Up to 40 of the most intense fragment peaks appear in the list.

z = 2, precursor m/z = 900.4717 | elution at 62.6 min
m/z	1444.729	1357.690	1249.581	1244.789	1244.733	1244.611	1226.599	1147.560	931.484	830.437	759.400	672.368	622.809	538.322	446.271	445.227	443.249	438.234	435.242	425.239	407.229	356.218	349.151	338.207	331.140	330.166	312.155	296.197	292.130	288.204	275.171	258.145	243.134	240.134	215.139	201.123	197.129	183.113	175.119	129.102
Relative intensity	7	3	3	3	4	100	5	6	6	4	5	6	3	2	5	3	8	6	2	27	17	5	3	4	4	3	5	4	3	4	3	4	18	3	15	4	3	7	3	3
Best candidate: EILSIPSETASPEASLR
Certainty: very high
Close rivals: none found
PTMs: none
Chemical formula: C77H130N20O29
Intensity explained: 77%
Bond coverage: 12 of 16
Precursor neutral mass: 1798.929 Da
Residues the ladder does not order: E1-I2, S7-E8, P12-E13, A14-S15
Peak identities:
ion	m/z
y1	175.119
int. LS-H2O	183.113
int. LS	201.123
a2	215.139
b2	243.134
y2	288.204
b3-H2O	338.207
b3	356.218
b4-H2O	425.239
b4	443.249
y4	446.271
b5-H2O	538.322
y12++	622.809
y6	672.368
y7	759.400
y8	830.437
y9	931.484
y11	1147.560
y12-H2O	1226.599
y12	1244.611
y13	1357.690
y14	1444.729

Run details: The analysed material came from Homo sapiens. Sample conditions: clinical group: histologically normal; time: adult; material: retina; extract: basic reversed-phase peptide fractionation; method: basic reversed-phase fractionation, LTQ Orbitrap Elite; fraction: 06. Proteolysis was carried out with trypsin. Tandem mass spectra were obtained by HCD.